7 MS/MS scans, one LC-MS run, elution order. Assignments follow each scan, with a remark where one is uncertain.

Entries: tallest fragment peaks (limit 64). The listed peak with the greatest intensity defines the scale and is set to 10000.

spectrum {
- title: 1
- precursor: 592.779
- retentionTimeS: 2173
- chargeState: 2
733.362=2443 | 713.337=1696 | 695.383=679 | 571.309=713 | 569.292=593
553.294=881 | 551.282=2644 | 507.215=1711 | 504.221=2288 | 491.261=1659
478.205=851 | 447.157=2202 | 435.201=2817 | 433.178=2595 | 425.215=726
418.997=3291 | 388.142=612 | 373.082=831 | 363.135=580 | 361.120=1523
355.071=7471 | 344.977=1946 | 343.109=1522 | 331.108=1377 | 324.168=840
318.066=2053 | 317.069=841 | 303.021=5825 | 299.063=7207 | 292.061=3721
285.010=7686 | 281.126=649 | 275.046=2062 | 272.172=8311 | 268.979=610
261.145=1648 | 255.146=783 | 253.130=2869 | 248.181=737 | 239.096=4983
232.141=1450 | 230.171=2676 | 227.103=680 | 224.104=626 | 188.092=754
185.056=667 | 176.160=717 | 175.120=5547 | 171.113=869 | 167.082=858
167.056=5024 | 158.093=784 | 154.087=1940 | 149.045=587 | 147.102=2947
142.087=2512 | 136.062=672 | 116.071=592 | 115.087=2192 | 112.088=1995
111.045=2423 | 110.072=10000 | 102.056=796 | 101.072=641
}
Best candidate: no peptide assigned

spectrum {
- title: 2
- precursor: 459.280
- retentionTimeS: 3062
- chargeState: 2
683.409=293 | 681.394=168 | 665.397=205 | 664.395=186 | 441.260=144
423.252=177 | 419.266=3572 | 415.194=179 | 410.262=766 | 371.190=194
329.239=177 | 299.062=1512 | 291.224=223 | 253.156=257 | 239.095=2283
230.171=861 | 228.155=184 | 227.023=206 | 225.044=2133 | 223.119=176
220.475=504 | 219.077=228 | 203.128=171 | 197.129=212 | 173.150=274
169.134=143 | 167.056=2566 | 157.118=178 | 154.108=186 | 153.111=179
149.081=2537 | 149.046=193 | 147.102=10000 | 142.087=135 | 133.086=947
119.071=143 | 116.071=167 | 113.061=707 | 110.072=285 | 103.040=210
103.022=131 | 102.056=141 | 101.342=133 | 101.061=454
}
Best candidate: no peptide assigned

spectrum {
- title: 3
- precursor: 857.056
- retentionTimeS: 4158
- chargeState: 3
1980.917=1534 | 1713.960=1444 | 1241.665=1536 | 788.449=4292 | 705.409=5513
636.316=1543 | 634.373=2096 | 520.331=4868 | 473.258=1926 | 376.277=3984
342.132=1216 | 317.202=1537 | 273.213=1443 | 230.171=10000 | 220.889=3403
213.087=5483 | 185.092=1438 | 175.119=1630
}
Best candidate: [+229.1629]-SSS[+79.9663]YSEANEPDLQM[+15.9949]ANGSK[+229.1629]
ID confidence: about even
Competing matches: [+229.1629]-SS[+79.9663]SYSEANEPDLQM[+15.9949]ANGSK[+229.1629] (less likely); [+229.1629]-SSSYS[+79.9663]EANEPDLQM[+15.9949]ANGSK[+229.1629] (less likely)
Explained peaks, taking the likeliest candidate:
185.092  int PD-CO
213.087  int PD
230.171  cleaved tag
317.202  b1
342.132  int EPD
376.277  y1
473.258  b3-H3PO4
520.331  y3
634.373  y4
636.316  b4-H3PO4
705.409  y5
788.449  y6-CH4SO
1241.665  y10-CH4SO
1980.917  y16-H2O

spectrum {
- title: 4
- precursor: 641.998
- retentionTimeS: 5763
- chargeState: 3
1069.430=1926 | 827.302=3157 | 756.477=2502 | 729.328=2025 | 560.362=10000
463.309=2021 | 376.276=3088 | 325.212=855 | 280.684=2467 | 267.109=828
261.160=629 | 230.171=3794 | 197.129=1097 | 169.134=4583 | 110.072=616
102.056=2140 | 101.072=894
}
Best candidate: [+229.1629]-ASSK[+229.1629]T[+79.9663]PSS[+79.9663]PSK[+229.1629]
ID confidence: less likely
Competing matches: [+229.1629]-AS[+79.9663]SK[+229.1629]TPSS[+79.9663]PSK[+229.1629] (less likely); [+229.1629]-ASS[+79.9663]K[+229.1629]TPSS[+79.9663]PSK[+229.1629] (less likely)
Explained peaks, taking the likeliest candidate:
230.171  cleaved tag
280.684  y3++
376.276  y1
463.309  y2
560.362  y3

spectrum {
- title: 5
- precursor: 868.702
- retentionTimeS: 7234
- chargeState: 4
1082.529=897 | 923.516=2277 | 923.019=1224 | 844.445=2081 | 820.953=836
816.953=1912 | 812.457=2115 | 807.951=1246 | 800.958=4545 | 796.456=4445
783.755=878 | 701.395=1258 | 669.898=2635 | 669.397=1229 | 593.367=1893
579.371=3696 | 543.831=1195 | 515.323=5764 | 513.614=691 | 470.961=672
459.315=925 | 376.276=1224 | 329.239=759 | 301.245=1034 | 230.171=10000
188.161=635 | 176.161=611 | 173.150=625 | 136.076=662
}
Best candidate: unidentified

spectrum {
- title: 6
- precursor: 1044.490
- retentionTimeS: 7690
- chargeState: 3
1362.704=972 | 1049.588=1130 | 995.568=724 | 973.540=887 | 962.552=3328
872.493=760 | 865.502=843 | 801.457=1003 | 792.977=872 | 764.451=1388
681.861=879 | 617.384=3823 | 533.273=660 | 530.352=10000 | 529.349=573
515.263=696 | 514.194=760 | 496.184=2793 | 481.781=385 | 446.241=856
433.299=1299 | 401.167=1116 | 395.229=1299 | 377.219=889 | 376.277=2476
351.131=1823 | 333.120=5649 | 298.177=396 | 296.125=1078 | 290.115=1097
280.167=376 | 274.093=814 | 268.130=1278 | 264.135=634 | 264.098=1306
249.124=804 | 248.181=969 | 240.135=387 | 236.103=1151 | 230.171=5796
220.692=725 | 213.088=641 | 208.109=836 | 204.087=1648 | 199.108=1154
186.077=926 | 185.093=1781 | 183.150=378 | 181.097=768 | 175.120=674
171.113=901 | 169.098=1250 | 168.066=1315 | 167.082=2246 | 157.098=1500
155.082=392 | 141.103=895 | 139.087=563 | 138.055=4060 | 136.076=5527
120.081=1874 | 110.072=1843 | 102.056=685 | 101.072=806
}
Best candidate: unknown

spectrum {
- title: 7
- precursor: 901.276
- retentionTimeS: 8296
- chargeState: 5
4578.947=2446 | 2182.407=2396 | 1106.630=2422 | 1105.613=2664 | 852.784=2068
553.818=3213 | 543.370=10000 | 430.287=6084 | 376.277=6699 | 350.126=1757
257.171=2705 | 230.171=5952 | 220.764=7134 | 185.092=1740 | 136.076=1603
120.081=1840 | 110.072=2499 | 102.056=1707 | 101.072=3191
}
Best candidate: not identified

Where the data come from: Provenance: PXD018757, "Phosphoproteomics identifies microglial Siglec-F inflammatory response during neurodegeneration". Species sampled: Mus musculus. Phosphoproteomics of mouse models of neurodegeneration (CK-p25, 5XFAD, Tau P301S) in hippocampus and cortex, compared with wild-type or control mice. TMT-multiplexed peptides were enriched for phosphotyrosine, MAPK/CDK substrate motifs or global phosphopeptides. Conditions of this sample: method: TMT labelled, phosphopeptide enrichment, LC-MS/MS. The digestion used trypsin. Fragmentation was done with HCD.